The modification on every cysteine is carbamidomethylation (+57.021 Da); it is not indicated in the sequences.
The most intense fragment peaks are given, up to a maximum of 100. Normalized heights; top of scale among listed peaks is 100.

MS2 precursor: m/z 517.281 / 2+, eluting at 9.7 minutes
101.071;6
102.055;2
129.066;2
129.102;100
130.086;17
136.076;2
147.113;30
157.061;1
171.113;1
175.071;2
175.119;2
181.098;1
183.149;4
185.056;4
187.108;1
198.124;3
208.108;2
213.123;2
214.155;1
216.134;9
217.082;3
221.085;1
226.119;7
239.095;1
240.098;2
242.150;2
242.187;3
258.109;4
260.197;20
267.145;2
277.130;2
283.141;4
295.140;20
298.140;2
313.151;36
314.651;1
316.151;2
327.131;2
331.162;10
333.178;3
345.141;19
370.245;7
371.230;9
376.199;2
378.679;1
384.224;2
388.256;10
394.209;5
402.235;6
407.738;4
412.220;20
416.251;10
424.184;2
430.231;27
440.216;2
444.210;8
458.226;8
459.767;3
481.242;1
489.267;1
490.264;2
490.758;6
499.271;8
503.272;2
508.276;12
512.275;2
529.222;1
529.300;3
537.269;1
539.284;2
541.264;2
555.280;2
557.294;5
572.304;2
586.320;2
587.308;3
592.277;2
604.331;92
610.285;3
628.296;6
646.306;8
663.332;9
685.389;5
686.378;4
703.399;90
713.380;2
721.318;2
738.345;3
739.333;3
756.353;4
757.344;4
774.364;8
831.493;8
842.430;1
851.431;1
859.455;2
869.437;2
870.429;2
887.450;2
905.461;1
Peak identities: 147.113 is y1 +K | 260.197 is y2 +L | 388.256 is y3 +Q | 604.331 is y5 +SE | 703.399 is y6 +V | 831.493 is y7 +K | 416.251 is y7²⁺ | 459.767 is y8²⁺ +S | 331.162 is b3 +[Formyl]-SSK | 430.231 is b4 +V | 646.306 is b6 +SE | 774.364 is b7 +Q | 887.450 is b8 +L | 129.102 is y1-H2O | 130.086 is y1-NH3 | 242.187 is y2-H2O | 370.245 is y3-H2O | 371.230 is y3-NH3 | 586.320 is y5-H2O | 587.308 is y5-NH3 | 685.389 is y6-H2O | 686.378 is y6-NH3 | 407.738 is y7-NH3²⁺ | 185.056 is b2-H2O | 313.151 is b3-H2O | 412.220 is b4-H2O | 628.296 is b6-H2O | 314.651 is b6-H2O²⁺ | 756.353 is b7-H2O | 757.344 is b7-NH3 | 378.679 is b7-H2O²⁺ | 869.437 is b8-H2O | 870.429 is b8-NH3 | 175.071 is a2 | 402.235 is a4 | 859.455 is a8 | 508.276 is parent-H2O²⁺ | 187.108 is internal VS | 198.124 is internal SK-H2O | 214.155 is internal QL-CO | 216.134 is internal SK | 217.082 is internal SE | 240.098 is internal EQ-H2O | 242.150 is internal QL | 258.109 is internal EQ | 298.140 is internal VSE-H2O | 316.151 is internal VSE | 327.131 is internal SEQ-H2O | 345.141 is internal SEQ | 444.210 is internal VSEQ | 458.226 is internal SEQL | 101.071 is immonium Q | 102.055 is immonium E
Candidate sequences:
  [Formyl]-SSKVSEQLK [85%]
PTMs: formylation on the N-terminus
Formula: C43H76N12O17
Calculated monoisotopic mass: 1032.5451 Da
Share of listed intensity explained: 83%
Bonds covered: 7 of 8
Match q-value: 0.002
Protein match: Bromodomain-containing protein 4 (BRD4, O60885)
Order not fixed by the main ion series: S5-E6

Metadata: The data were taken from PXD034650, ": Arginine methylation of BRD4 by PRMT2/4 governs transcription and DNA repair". The sample was prepared from Homo sapiens. The protease here was trypsin. Fragment spectra were generated by HCD and measured on Orbitrap Fusion Lumos.